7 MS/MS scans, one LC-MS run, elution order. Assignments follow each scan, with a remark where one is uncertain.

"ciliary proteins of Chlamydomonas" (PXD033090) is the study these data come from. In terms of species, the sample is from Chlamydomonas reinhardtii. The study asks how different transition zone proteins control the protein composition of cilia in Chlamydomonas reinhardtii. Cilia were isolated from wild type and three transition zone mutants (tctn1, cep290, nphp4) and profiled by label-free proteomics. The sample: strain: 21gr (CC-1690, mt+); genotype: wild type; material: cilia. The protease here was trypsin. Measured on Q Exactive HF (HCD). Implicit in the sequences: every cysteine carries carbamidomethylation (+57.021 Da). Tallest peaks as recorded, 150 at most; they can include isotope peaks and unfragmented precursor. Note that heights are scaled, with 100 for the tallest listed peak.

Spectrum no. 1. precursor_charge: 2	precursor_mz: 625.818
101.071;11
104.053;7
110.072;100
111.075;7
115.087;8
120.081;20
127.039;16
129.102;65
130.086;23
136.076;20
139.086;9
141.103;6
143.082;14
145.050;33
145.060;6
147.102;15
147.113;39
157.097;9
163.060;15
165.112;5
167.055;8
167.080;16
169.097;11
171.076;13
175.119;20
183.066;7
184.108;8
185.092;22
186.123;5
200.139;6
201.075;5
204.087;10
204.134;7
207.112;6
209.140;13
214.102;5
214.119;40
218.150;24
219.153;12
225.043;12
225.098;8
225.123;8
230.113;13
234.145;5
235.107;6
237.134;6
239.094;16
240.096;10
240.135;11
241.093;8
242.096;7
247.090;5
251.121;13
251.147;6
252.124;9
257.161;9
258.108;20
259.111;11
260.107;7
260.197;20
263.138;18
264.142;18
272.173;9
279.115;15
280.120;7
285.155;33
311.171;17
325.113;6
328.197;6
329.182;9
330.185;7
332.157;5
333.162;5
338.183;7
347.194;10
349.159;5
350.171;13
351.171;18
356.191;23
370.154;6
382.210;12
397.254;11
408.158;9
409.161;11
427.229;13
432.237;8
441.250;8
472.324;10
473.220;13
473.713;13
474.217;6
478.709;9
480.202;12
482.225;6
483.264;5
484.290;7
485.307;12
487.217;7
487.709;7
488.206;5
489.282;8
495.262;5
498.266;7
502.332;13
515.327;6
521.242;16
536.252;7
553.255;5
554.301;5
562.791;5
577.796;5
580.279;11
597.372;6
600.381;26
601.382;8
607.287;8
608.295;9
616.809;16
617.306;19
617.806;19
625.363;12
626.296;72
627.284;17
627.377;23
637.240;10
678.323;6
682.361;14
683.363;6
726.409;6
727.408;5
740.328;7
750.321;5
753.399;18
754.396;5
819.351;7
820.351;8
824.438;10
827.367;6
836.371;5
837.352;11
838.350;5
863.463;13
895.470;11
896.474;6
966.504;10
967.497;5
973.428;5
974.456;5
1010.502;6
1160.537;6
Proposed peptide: QMQHEISHLK, high, 95%
Peak labels:
* 147.113 = y1 +K
* 260.197 = y2 +L
* 397.254 = y3 +H
* 484.290 = y4 +S
* 597.372 = y5 +I
* 726.409 = y6 +E
* 863.463 = y7 +H
* 432.237 = y7^2+
* 260.107 = b2 +QM
* 129.102 = y1-H2O
* 130.086 = y1-NH3
* 370.154 = b3-H2O
* 637.240 = b5-NH3
* 750.321 = b6-NH3
* 836.371 = b7-H2O
* 837.352 = b7-NH3
* 973.428 = b8-H2O
* 487.217 = b8-H2O^2+
* 487.709 = b8-NH3^2+
* 101.071 = a1
* 616.809 = precursor-H2O^2+
* 617.306 = precursor-NH3^2+
* 338.183 = internal ISH
* 104.053 = M immonium
* 110.072 = H immonium
* 111.075 = H immonium isotope
* 488.206 = b8-NH3^2+ isotope
* 617.806 = precursor-NH3^2+ isotope
* 727.408 = y6 isotope
* 838.350 = b7-NH3 isotope

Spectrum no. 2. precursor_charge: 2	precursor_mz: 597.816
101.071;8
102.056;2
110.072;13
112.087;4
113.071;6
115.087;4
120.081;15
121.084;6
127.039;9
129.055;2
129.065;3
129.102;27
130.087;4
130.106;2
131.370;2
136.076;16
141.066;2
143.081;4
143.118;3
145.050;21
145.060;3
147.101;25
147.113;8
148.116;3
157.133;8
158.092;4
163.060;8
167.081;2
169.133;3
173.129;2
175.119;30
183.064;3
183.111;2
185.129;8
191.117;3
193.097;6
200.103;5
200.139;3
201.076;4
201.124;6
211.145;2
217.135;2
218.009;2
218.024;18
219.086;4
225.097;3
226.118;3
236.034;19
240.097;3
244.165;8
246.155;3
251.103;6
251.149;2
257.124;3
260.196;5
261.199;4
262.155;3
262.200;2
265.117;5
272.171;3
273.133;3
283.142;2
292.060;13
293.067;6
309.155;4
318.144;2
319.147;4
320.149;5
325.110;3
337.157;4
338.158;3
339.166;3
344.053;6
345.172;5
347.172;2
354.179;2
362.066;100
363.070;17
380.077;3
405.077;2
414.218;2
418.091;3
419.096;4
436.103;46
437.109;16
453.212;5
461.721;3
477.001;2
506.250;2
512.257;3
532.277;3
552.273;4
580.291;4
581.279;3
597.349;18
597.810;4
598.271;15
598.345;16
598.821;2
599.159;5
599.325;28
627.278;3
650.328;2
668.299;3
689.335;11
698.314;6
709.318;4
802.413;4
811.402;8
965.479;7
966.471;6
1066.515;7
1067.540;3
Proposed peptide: KTYIHVYDR, high, 90%
Peak labels:
* 175.119 = y1 +R
* 453.212 = y3 +YD
* 552.273 = y4 +V
* 689.335 = y5 +H
* 345.172 = y5^2+
* 802.413 = y6 +I
* 965.479 = y7 +Y
* 1066.515 = y8 +T
* 158.092 = y1-NH3
* 110.072 = H immonium
* 112.087 = R-NH3 immonium
* 136.076 = Y immonium

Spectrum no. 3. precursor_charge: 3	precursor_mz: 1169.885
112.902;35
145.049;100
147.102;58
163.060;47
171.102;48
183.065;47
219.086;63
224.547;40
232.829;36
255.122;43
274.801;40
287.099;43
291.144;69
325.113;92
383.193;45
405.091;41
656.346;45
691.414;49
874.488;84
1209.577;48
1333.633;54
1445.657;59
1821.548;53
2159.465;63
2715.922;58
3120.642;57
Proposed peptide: unidentified

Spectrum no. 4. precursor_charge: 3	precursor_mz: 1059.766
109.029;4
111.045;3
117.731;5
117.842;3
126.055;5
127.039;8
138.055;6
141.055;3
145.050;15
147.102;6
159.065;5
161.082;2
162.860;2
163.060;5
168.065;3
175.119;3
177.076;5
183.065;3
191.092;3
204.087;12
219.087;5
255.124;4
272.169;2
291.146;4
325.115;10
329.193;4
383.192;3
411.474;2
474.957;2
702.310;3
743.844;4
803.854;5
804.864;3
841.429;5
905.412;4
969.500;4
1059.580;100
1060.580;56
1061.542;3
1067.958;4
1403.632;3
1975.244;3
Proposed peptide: no peptide assigned

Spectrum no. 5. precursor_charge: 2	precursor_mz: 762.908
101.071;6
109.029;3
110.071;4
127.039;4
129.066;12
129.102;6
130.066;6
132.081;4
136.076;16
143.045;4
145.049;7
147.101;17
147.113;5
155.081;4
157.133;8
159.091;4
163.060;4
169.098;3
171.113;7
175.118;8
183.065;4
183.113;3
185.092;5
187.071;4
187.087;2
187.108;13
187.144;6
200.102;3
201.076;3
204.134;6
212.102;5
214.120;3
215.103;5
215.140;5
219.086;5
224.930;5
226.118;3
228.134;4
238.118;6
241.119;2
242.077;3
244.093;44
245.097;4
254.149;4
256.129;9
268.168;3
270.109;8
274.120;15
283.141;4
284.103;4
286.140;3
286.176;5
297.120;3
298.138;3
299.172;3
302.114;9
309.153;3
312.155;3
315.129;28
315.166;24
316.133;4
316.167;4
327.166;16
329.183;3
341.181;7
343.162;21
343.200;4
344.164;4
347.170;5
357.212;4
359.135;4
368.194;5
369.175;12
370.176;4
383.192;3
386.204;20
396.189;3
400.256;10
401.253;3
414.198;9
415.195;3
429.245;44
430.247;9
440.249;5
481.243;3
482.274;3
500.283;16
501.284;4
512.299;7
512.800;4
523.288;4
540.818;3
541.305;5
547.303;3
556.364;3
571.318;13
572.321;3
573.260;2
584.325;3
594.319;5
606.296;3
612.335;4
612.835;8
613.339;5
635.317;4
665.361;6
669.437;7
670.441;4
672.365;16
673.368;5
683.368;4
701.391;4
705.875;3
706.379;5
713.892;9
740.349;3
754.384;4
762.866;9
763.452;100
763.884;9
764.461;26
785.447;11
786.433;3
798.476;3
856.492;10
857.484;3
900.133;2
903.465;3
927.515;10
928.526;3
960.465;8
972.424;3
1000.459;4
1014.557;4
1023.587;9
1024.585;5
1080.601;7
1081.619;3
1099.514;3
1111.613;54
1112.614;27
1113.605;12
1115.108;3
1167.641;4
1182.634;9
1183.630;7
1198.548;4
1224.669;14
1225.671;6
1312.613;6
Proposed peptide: no reliable match

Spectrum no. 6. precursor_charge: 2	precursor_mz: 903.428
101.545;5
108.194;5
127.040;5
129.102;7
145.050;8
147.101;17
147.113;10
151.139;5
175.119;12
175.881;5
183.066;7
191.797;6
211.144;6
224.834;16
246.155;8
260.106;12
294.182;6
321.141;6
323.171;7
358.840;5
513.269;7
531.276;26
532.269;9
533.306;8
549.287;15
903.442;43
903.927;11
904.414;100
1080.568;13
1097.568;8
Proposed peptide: unknown

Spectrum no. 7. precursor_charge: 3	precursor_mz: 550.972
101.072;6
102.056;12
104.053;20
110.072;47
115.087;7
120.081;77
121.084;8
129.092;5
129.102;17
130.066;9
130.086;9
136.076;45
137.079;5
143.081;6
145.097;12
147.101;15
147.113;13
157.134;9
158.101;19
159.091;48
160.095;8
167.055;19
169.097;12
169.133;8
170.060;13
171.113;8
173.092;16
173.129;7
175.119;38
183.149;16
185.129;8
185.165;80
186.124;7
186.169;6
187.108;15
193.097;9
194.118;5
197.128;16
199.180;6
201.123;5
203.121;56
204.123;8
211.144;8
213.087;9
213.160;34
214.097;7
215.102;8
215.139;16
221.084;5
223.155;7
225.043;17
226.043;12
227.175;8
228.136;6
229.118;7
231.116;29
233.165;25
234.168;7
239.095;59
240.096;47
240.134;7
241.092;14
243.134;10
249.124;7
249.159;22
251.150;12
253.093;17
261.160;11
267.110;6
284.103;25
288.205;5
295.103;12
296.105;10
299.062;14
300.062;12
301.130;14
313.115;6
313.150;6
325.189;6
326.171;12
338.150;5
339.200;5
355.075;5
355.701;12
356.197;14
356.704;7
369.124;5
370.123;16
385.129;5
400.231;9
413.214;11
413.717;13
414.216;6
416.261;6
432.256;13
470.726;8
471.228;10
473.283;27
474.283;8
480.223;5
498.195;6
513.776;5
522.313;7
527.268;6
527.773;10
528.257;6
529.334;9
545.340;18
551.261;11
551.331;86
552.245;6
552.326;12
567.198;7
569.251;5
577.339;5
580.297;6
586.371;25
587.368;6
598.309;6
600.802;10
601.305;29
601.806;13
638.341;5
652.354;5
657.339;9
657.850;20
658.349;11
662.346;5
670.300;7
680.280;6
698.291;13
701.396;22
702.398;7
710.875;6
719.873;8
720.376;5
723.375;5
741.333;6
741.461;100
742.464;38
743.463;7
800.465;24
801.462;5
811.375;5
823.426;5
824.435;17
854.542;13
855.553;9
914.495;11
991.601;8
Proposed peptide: VLEASCHLPVISGLR, high, 90%
Peak labels:
* 175.119 = y1 +R
* 288.205 = y2 +L
* 432.256 = y4 +SG
* 545.340 = y5 +I
* 741.461 = y7 +PV
* 854.542 = y8 +L
* 991.601 = y9 +H
* 719.873 = y13^2+
* 213.160 = b2 +VL
* 710.875 = y13-H2O^2+
* 185.165 = a2
* 385.129 = internal SCH
* 102.056 = E immonium
* 110.072 = H immonium
* 186.169 = a2 isotope
* 720.376 = y13^2+ isotope
* 742.464 = y7 isotope
* 743.463 = y7 2nd isotope
* 855.553 = y8 isotope